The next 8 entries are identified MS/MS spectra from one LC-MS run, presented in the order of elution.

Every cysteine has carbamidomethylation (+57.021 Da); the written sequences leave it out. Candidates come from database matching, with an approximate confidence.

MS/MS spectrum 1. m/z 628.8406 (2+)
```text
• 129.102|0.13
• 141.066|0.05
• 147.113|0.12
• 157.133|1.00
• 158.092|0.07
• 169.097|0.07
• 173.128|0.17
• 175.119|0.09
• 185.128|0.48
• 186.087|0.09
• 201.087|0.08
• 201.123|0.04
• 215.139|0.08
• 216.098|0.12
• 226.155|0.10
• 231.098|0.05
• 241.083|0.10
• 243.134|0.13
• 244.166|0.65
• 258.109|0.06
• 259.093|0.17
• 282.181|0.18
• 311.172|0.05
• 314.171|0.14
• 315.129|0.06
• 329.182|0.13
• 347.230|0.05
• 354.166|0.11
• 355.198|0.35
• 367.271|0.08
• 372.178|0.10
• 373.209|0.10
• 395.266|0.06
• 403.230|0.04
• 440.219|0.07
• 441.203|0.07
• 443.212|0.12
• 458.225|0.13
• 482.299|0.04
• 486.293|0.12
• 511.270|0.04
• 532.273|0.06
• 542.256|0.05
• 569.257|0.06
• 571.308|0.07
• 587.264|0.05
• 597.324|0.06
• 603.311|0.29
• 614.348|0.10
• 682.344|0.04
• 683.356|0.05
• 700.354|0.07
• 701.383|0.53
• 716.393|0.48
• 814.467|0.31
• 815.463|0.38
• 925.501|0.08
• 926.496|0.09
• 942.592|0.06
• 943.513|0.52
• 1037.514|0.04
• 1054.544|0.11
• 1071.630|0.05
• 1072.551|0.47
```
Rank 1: ALEELSQIEPK
ID confidence: firm, 99%
Fragment matches:
| m/z | ion |
|---|---|
| 147.113 | y(1) |
| 244.166 | y(2) |
| 373.209 | y(3) |
| 486.293 | y(4) |
| 614.348 | y(5) |
| 701.383 | y(6) |
| 814.467 | y(7) |
| 943.513 | y(8) |
| 1072.551 | y(9) |
| 185.128 | b(2) |
| 314.171 | b(3) |
| 443.212 | b(4) |
| 129.102 | y(1)-H2O |
| 226.155 | y(2)-H2O |
| 355.198 | y(3)-H2O |
| 597.324 | y(5)-NH3 |
| 925.501 | y(8)-H2O |
| 1054.544 | y(9)-H2O |
| 157.133 | a(2) |
| 173.128 | internal LS-CO |
| 201.123 | internal LS |
| 215.139 | internal LE-CO |
| 216.098 | internal SQ |
| 231.098 | internal EE-CO |
| 241.083 | internal EE-H2O |
| 243.134 | internal LE |
| 259.093 | internal EE |
| 311.172 | internal LSQ-H2O |
| 329.182 | internal LSQ |
| 354.166 | internal LEE-H2O |
| 372.178 | internal LEE |
| 458.225 | internal ELSQ |

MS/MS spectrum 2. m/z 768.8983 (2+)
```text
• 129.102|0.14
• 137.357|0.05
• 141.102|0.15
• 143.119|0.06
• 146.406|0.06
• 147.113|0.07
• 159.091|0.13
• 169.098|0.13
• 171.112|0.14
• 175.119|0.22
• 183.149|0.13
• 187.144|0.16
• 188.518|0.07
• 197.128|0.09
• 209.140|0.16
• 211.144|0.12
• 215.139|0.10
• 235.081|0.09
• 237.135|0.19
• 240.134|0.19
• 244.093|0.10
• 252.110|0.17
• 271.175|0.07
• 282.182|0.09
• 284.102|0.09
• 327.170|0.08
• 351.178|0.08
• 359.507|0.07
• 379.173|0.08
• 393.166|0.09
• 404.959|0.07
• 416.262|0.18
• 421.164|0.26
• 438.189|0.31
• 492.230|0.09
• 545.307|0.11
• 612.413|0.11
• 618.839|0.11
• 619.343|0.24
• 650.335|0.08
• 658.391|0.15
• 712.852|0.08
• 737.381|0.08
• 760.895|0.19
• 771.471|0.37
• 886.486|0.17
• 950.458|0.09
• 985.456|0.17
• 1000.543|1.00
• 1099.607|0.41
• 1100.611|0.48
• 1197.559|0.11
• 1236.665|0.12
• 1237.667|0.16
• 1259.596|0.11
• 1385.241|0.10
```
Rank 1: WNHVNDLIEQIR
ID confidence: firm, 99%
Fragment matches:
| m/z | ion |
|---|---|
| 175.119 | y(1) |
| 416.262 | y(3) |
| 545.307 | y(4) |
| 658.391 | y(5) |
| 771.471 | y(6) |
| 1000.543 | y(8) |
| 1099.607 | y(9) |
| 1236.665 | y(10) |
| 618.839 | y(10)++ |
| 438.189 | b(3) |
| 271.175 | y(2)-NH3 |
| 284.102 | b(2)-NH3 |
| 421.164 | b(3)-NH3 |
| 209.140 | internal HV-CO |
| 237.135 | internal HV |
| 252.110 | internal NH |
| 351.178 | internal NHV |
| 159.091 | W immonium |
| 1100.611 | y(9) 13C |
| 1237.667 | y(10) 13C |

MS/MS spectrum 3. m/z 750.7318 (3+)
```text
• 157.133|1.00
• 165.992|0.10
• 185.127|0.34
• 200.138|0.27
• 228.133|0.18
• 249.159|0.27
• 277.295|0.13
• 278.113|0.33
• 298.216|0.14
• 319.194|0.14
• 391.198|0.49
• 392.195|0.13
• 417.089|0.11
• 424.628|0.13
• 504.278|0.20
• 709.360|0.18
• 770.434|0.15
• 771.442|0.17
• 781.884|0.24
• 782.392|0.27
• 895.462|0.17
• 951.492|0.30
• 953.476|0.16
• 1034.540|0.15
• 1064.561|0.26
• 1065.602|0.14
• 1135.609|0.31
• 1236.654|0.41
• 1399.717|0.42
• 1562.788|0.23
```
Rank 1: AILYNIYYTALNKDFQTAK
ID confidence: firm, 99%
Fragment matches:
| m/z | ion |
|---|---|
| 319.194 | y(3) |
| 709.360 | y(6) |
| 951.492 | y(8) |
| 1064.561 | y(9) |
| 1135.609 | y(10) |
| 1236.654 | y(11) |
| 1399.717 | y(12) |
| 1562.788 | y(13) |
| 781.884 | y(13)++ |
| 895.462 | y(15)++ |
| 185.127 | b(2) |
| 298.216 | b(3) |
| 200.138 | y(2)-H2O |
| 157.133 | a(2) |
| 228.133 | internal NI |
| 278.113 | internal YN |
| 391.198 | internal LYN |
| 504.278 | internal ILYN |
| 782.392 | y(13)++ 13C |

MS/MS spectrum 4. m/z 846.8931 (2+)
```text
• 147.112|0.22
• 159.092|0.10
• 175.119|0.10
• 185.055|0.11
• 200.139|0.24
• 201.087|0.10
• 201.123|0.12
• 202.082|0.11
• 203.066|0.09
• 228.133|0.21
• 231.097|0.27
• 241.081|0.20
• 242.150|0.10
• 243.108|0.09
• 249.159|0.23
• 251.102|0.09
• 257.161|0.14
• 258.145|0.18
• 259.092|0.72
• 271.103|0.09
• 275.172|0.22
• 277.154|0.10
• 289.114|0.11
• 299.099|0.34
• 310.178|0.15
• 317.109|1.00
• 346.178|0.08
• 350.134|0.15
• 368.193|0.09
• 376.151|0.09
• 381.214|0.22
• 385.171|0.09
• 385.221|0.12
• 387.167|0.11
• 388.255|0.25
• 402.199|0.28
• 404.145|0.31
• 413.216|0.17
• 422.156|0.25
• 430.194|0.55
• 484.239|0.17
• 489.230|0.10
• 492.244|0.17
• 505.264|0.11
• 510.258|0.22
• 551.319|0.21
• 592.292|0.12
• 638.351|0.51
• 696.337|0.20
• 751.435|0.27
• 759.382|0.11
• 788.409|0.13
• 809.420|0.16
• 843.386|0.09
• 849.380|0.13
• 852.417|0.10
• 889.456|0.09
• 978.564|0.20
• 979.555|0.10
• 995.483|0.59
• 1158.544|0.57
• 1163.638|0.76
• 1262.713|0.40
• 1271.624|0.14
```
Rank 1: EEYLYGELWEAYK
ID confidence: firm, 99%
Fragment matches:
| m/z | ion |
|---|---|
| 147.112 | y(1) |
| 310.178 | y(2) |
| 381.214 | y(3) |
| 510.258 | y(4) |
| 696.337 | y(5) |
| 809.420 | y(6) |
| 995.483 | y(8) |
| 1158.544 | y(9) |
| 1271.624 | y(10) |
| 259.092 | b(2) |
| 422.156 | b(3) |
| 492.244 | y(4)-H2O |
| 241.081 | b(2)-H2O |
| 404.145 | b(3)-H2O |
| 231.097 | a(2) |
| 350.134 | internal YGE |
| 387.167 | internal WEA |
| 159.092 | W immonium |
Likely interfering peptide: DSNLVGQNIISYLQK (2+, m/z 846.45): b(2) 203.066, y(2) 275.172, b(3) 317.109, y(3) 388.255, b(4) 430.194, y(4) 551.319, y(5) 638.351, y(6) 751.435, y(8) 978.564, y(10) 1163.638, y(11) 1262.713

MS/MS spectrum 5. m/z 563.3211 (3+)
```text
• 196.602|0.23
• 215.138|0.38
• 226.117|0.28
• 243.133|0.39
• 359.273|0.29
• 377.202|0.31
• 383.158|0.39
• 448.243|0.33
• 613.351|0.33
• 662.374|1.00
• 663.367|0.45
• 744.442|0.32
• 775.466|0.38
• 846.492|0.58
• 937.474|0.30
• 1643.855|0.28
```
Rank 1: LEGSILTQALTLATEK
ID confidence: good, 90%
Fragment matches:
| m/z | ion |
|---|---|
| 377.202 | y(3) |
| 448.243 | y(4) |
| 662.374 | y(6) |
| 775.466 | y(7) |
| 846.492 | y(8) |
| 243.133 | b(2) |
| 613.351 | b(6) |
| 215.138 | a(2) |

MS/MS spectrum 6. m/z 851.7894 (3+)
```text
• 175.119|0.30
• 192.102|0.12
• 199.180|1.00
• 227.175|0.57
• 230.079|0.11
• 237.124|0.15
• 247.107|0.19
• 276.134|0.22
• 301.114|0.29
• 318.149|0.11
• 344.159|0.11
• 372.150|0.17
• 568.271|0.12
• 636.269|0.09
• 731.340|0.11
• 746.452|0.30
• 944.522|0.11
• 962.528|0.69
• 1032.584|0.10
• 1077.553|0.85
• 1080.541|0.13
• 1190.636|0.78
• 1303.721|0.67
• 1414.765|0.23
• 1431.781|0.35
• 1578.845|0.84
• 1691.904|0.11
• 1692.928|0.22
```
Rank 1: IIYTAGGDAIFQLIDSESGSVLKR
ID confidence: good, 90%
Fragment matches:
| m/z | ion |
|---|---|
| 175.119 | y(1) |
| 746.452 | y(7) |
| 962.528 | y(9) |
| 1077.553 | y(10) |
| 1190.636 | y(11) |
| 1303.721 | y(12) |
| 1431.781 | y(13) |
| 1578.845 | y(14) |
| 227.175 | b(2) |
| 944.522 | y(9)-H2O |
| 1414.765 | y(13)-NH3 |
| 199.180 | a(2) |
| 230.079 | internal GGD |
| 276.134 | internal FQ |
| 301.114 | internal AGGD |

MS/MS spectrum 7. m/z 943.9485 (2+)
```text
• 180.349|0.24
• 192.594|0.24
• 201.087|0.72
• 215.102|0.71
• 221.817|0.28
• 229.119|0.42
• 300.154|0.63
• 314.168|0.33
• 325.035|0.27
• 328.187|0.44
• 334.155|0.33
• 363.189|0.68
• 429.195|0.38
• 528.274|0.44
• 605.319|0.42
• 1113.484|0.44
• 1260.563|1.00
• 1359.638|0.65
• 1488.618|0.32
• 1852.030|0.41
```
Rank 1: VDIAEVFDTYEEITDK
ID confidence: good, 90%
Fragment matches:
| m/z | ion |
|---|---|
| 363.189 | y(3) |
| 605.319 | y(5) |
| 1113.484 | y(9) |
| 1260.563 | y(10) |
| 1359.638 | y(11) |
| 215.102 | b(2) |
| 328.187 | b(3) |
| 528.274 | b(5) |
| 201.087 | internal AE |
| 229.119 | internal DI |
| 300.154 | internal DIA |

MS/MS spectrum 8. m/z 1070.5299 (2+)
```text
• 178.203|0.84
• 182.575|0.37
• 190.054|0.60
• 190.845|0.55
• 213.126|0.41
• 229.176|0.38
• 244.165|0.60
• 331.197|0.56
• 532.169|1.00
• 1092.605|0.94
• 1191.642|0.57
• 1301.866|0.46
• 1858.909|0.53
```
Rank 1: [+42.0106]-M[+15.9949]DSTGASQIVSALDVIYSPK
ID confidence: good, 90%
Fragment matches:
| m/z | ion |
|---|---|
| 244.165 | y(2) |
| 331.197 | y(3) |
| 1092.605 | y(10) |
| 1191.642 | y(11) |
| 190.054 | b(1) |
| 532.169 | b(5)-H2O |

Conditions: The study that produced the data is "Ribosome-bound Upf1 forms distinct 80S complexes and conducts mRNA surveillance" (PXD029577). The specimen is from Saccharomyces cerevisiae. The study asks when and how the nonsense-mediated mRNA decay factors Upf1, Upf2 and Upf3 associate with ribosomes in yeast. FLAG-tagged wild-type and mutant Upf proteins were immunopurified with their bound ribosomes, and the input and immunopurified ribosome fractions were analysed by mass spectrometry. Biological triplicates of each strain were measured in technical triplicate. RNase I-digested lysates; anti-FLAG immunopurification of ribosomes; sucrose cushion pelleting; short SDS-PAGE, in-gel trypsin digestion; nanoLC C18 reversed-phase, 60 min gradient; data-dependent HCD MS/MS on Orbitrap Fusion Lumos or Q Exactive. Experimental condition: method: Orbitrap Fusion Lumos, C-terminal FLAG tag dataset. Proteolysis: trypsin.